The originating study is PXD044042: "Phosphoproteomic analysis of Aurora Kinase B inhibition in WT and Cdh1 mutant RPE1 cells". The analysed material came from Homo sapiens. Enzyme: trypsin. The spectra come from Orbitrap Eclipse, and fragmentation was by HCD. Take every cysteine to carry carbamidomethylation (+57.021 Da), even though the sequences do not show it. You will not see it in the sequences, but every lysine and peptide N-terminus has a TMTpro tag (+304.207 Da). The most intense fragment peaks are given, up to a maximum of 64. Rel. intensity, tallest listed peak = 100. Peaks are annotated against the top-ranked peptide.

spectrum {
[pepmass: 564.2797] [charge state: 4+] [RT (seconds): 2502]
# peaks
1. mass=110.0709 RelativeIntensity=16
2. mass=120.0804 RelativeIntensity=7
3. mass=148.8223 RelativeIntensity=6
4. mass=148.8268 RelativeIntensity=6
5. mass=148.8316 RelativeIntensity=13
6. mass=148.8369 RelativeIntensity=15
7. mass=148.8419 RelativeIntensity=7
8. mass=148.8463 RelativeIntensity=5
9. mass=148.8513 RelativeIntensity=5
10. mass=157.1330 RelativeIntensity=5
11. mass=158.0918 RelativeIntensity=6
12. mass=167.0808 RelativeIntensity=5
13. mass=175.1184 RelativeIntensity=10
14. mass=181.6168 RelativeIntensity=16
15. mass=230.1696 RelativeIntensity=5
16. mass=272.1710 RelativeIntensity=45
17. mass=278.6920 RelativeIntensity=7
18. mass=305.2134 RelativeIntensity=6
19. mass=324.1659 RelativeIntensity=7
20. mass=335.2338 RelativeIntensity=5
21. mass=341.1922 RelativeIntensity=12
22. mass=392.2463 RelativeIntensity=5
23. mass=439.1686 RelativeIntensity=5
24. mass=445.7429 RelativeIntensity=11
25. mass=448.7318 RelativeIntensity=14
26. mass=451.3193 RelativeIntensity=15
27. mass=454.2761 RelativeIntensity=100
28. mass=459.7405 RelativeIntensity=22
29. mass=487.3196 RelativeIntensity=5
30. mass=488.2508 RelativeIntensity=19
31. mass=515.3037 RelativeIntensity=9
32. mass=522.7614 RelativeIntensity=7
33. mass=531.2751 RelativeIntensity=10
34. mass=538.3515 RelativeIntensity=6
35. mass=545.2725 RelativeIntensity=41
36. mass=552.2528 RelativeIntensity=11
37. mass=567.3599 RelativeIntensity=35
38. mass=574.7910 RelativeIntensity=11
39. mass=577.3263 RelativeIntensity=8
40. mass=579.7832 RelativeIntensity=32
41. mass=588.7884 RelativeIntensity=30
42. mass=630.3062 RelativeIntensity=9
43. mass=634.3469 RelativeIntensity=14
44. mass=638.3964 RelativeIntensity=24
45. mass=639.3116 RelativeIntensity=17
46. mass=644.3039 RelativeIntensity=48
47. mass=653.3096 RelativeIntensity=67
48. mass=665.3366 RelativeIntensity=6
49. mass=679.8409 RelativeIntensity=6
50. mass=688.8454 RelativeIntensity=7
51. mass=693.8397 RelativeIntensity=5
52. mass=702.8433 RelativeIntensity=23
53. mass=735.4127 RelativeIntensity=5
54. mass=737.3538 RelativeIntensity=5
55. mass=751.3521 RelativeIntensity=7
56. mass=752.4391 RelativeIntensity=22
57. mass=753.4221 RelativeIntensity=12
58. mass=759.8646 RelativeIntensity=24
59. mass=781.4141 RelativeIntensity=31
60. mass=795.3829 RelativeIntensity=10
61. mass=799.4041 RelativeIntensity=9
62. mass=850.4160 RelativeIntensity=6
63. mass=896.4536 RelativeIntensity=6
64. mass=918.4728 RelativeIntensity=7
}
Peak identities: 454.28 (y(4)-H3PO4) | 653.31 (b(10)²⁺) | 644.30 (b(10)-H2O²⁺) | 272.17 (y(2)) | 545.27 (b(8)²⁺) | 567.36 (y(5)-H3PO4) | 579.78 (b(9)-H2O²⁺) | 781.41 (b(5)) | 588.79 (b(9)²⁺) | 759.86 (b(12)²⁺) | 638.40 (y(6)-H3PO4) | 702.84 (b(11)²⁺) | 459.74 (b(6)²⁺) | 752.44 (y(7)-H3PO4) | 488.25 (b(7)²⁺) | 110.07 (H immonium) | 634.35 (b(4)) | 341.19 (y(3)-H3PO4) | 753.42 (a(5)) | 552.25 (y(4)) | 175.12 (y(1)) | 795.38 (b(13)²⁺) | 577.33 (b(3)) | 751.35 (b(12)-NH3²⁺) | 918.47 (b(6)) | 324.17 (y(5)-H2O²⁺) | 120.08 (F immonium) | 665.34 (y(5)) | 305.21 (tag ion) | 158.09 (y(1)-NH3) | 850.42 (y(7)) | 693.84 (b(11)-H2O²⁺) | 439.17 (y(3)) | 392.25 (b(1))
Putative IDs:
#1 SGQGFHGNSEVNAILS[Phospho]PR	99%
Modifications: phosphorylation on S16; Formula: C87[13C]7H150N27[15N]2O33P; Error: +1.5 ppm; Intensity explained: 74%; Protein match: Pumilio homolog 2 (PUM2, Q8TB72); Residues: 67-84; Measured neutral mass: 2253.090 Da; Residues the ladder does not order: G2-Q3